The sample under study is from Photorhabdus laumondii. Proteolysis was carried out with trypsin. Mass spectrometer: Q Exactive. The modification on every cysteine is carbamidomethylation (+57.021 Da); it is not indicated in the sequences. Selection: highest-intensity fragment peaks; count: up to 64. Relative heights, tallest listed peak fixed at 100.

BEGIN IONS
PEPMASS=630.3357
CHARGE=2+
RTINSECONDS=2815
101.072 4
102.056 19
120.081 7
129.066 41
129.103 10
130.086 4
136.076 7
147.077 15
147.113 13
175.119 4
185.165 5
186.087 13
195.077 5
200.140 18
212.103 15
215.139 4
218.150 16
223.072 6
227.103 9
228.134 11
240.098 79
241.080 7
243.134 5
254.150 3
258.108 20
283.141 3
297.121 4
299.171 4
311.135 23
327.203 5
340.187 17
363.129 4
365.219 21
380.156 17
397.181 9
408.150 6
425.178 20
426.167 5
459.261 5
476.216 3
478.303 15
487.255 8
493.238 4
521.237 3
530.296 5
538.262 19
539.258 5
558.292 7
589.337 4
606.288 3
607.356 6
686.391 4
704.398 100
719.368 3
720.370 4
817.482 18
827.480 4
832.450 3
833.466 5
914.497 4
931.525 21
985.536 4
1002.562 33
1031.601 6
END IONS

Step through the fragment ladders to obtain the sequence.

In neutral form, the 2+ precursor at m/z 630.3357 has a mass of 1258.657 Da.

y series | from C-terminus | start H2O + H+ (19.018):
y1 147.113: +128.095 = K
y2 218.150: +71.037 = A
y3 365.219: +147.069 = F
y4 478.303: +113.084 = L/I
y6 704.398: +226.095 = a gap that could be E + P
y7 817.482: +113.084 = L/I
y8 931.525: +114.043 = N
y9 1002.562: +71.037 = A
The last y ion falls 257.10 short of MH+, which corresponds to a gap that could be A + W, or C(+57.02) + P, or E + Q

These singly charged ions give only part of the sequence: {257.10}ANL{226.095}LFAK. Mass does not tell L from I, so L stands for either.

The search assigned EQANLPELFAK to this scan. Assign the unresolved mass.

257.10 Da is EQ, whose residues add up to 257.101.
226.095 Da is PE, whose residues add up to 226.095.
Its calculated mass is 1258.656 Da, and the precursor gives 1258.657.

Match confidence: 99%
Peak identities: 147.113 is y1 | 218.150 is y2 | 365.219 is y3 | 478.303 is y4 | 704.398 is y6 | 817.482 is y7 | 931.525 is y8 | 1002.562 is y9 | 258.108 is b2 | 129.103 is y1-H2O | 130.086 is y1-NH3 | 200.140 is y2-H2O | 589.337 is y5-H2O | 686.391 is y6-H2O | 914.497 is y8-NH3 | 985.536 is y9-NH3 | 240.098 is b2-H2O | 241.080 is b2-NH3 | 311.135 is b3-H2O | 425.178 is b4-H2O | 426.167 is b4-NH3 | 538.262 is b5-H2O | 102.056 is a1 | 186.087 is internal AN | 215.139 is internal EL-CO | 227.103 is internal PE | 243.134 is internal EL | 299.171 is internal ANL | 340.187 is internal LPE | 487.255 is internal PELF | 558.292 is internal PELFA | 101.072 is immonium Q | 120.081 is immonium F | 539.258 is b5-H2O M+1
Looks chimeric with: NIVVILASSGER, 2+, precursor 629.36. Ions: 175.119 is y1 | 228.134 is b2 | 327.203 is b3 | 606.288 is y6 | 719.368 is y7 | 832.450 is y8